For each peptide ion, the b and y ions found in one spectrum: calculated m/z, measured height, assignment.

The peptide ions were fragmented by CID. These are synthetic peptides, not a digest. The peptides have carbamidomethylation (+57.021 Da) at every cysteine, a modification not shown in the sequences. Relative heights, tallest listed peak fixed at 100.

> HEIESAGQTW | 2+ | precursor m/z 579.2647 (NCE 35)
205.097 36 = y1; 267.109 3 = b2; 306.145 74 = y2; 362.667 4 = b7++; 380.193 7 = b3; 426.696 2 = b8++; 434.203 4 = y3; 477.220 58 = b9++; 491.225 23 = y4; 509.235 33 = b4;
562.262 43 = y5; 596.267 11 = b5; 649.294 33 = y6; 667.305 40 = b6; 724.326 8 = b7; 778.337 6 = y7; 852.385 100 = b8; 953.432 99 = b9

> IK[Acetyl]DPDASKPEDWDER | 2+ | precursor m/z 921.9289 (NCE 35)
284.197 4 = b2; 304.162 21 = y2; 399.224 23 = b3; 419.188 2 = y3; 581.262 1 = y9++; 605.268 31 = y4; 611.304 5 = b5; 616.781 7 = y10++; 674.294 1 = y11++; 682.341 10 = b6;
720.295 8 = y5; 722.821 100 = y12++; 769.373 12 = b7; 770.352 6 = b13++; 780.334 18 = y13++; 849.337 1 = y6; 865.387 6 = y14++; 897.468 8 = b8; 946.390 62 = y7; 1074.485 9 = y8;
1123.563 3 = b10; 1161.517 12 = y9; 1232.554 19 = y10; 1238.590 21 = b11; 1347.581 1 = y11; 1424.669 1 = b12; 1444.634 39 = y12; 1539.696 20 = b13; 1559.661 7 = y13; 1668.739 2 = b14

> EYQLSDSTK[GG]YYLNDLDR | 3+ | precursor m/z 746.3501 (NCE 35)
290.146 3 = y2; 293.113 2 = b2; 373.196 2 = y6++; 403.230 43 = y3; 421.172 4 = b3; 454.727 10 = y7++; 518.257 14 = y4; 534.256 3 = b4; 536.259 11 = y8++; 583.770 2 = b9++;
621.288 2 = b5; 632.300 46 = y5; 657.328 12 = y9++; 665.302 4 = b10++; 707.852 6 = y10++; 736.315 1 = b6; 751.368 1 = y11++; 803.375 5 = b12++; 808.881 27 = y12++; 852.397 100 = y13++;
860.397 3 = b13++; 908.447 41 = y7; 917.910 2 = b14++; 924.395 2 = b8; 972.969 20 = y15++; 974.452 6 = b15++; 1031.966 2 = b16++; 1054.500 1 = y16++; 1071.510 10 = y8; 1166.532 1 = b9;
1313.648 2 = y9; 1329.596 1 = b10

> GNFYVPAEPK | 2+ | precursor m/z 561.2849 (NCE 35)
172.072 4 = b2; 244.166 11 = y2; 319.140 18 = b3; 373.208 3 = y3; 444.245 3 = y4; 475.753 33 = y8++; 482.203 18 = b4; 532.774 33 = y9++; 541.298 100 = y5; 581.272 41 = b5;
640.366 54 = y6; 678.325 3 = b6; 749.362 3 = b7; 803.430 54 = y7; 878.404 15 = b8; 950.498 16 = y8; 975.457 24 = b9

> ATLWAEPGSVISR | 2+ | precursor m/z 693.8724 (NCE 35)
262.151 3 = y2; 375.235 4 = y3; 458.248 1 = y9++; 472.255 12 = b4; 474.303 3 = y4; 543.293 15 = b5; 551.288 15 = y10++; 561.336 2 = y5; 607.830 18 = y11++; 618.357 2 = y6;
672.335 36 = b6; 715.410 100 = y7; 826.409 3 = b8; 844.452 42 = y8; 913.441 2 = b9; 915.489 43 = y9; 1012.510 3 = b10; 1101.569 12 = y10; 1125.594 3 = b11

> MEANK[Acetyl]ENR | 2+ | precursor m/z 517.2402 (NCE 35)
175.119 3 = y1; 261.090 37 = b2; 289.162 13 = y2; 332.127 13 = b3; 351.680 2 = y5++; 387.199 12 = y6++; 418.204 22 = y3; 430.184 2 = b7++; 446.170 7 = b4; 451.720 9 = y7++;
588.310 14 = y4; 616.276 9 = b5; 702.353 28 = y5; 745.319 5 = b6; 773.390 100 = y6; 859.361 2 = b7; 902.433 13 = y7

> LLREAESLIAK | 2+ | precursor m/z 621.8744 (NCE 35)
218.150 30 = y2; 227.175 2 = b2; 331.234 13 = y3; 356.703 3 = b6++; 383.277 10 = b3; 400.219 5 = b7++; 444.318 4 = y4; 456.761 11 = b8++; 508.790 5 = y9++; 512.319 8 = b4;
513.303 7 = b9++; 531.350 28 = y5; 548.822 2 = b10++; 565.332 5 = y10++; 583.356 7 = b5; 660.393 3 = y6; 712.399 37 = b6; 731.430 8 = y7; 799.431 23 = b7; 860.472 9 = y8;
912.515 92 = b8; 1016.573 2 = y9; 1025.599 100 = b9; 1096.636 64 = b10

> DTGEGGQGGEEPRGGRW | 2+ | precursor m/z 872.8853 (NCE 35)
475.241 3 = y4; 614.794 2 = y11++; 643.305 2 = y12++; 671.816 17 = y13++; 728.395 19 = y6; 764.848 2 = y15++; 770.840 8 = b16++; 815.372 100 = y16++; 857.438 3 = y7; 1017.376 4 = b11;
1270.529 1 = b13

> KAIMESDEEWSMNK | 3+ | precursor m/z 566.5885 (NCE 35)
200.139 2 = b2; 240.118 1 = y4++; 261.156 18 = y2; 287.157 1 = b5++; 313.223 11 = b3; 330.673 2 = b6++; 333.157 33 = y5++; 388.186 12 = b7++; 392.196 24 = y3; 397.679 7 = y6++;
444.264 20 = b4; 452.708 38 = b8++; 462.200 21 = y7++; 479.228 76 = y4; 517.229 100 = b9++; 519.714 8 = y8++; 573.307 15 = b5; 610.269 80 = b10++; 627.751 7 = y10++; 653.785 38 = b11++;
660.339 13 = b6; 665.308 75 = y5; 693.271 9 = y11++; 719.305 14 = b12++; 749.813 3 = y12++; 775.365 22 = b7; 776.326 57 = b13++; 785.332 4 = y13++; 794.350 22 = y6; 904.408 19 = b8;
923.393 5 = y7; 1033.451 34 = b9